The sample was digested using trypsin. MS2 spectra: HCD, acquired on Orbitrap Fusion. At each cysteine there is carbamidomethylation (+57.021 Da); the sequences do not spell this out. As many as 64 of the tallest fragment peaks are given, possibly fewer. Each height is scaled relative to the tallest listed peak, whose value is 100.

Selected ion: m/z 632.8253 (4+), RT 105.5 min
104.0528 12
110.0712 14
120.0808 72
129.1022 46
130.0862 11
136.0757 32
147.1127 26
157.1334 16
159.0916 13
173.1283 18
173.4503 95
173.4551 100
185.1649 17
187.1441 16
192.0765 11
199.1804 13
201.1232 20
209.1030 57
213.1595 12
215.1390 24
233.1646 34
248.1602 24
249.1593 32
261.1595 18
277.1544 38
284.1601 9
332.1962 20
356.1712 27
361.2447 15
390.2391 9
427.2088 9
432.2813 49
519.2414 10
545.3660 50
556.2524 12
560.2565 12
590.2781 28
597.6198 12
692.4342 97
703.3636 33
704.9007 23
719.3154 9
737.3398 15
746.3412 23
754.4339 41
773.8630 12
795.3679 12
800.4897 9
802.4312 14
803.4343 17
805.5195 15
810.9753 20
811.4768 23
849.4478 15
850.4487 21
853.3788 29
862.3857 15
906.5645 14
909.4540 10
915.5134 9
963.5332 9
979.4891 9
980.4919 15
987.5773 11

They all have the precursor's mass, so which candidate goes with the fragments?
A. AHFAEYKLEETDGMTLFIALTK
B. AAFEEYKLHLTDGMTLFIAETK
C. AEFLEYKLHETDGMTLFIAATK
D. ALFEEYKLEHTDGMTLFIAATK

The answer is AHFAEYKLEETDGMTLFIALTK, option A. Totals of matched b and y ions: 15 for A, 2 for B, 4 for C and 6 for D.

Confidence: almost certain
Ions assigned: Imm-M 104.0528; Imm-H 110.0712; Imm-F 120.0808; y1-H2O 129.1022; y1-NH3 130.0862; Imm-Y 136.0757; y1 147.1127; int(TL-CO) 187.1441; b2 209.1030; int(TL) 215.1390; int(LF-CO) 233.1646; y2 248.1602; int(LF) 261.1595; int(FIA) 332.1962; b3 356.1712; y3 361.2447; b4 427.2088; y4 432.2813; y5 545.3660; b5 556.2524; y6 692.4342; b6 719.3154; b13-H2O(2+) 737.3398; b13(2+) 746.3412; y7 805.5195; b15-H2O(2+) 853.3788; b15(2+) 862.3857; y8 906.5645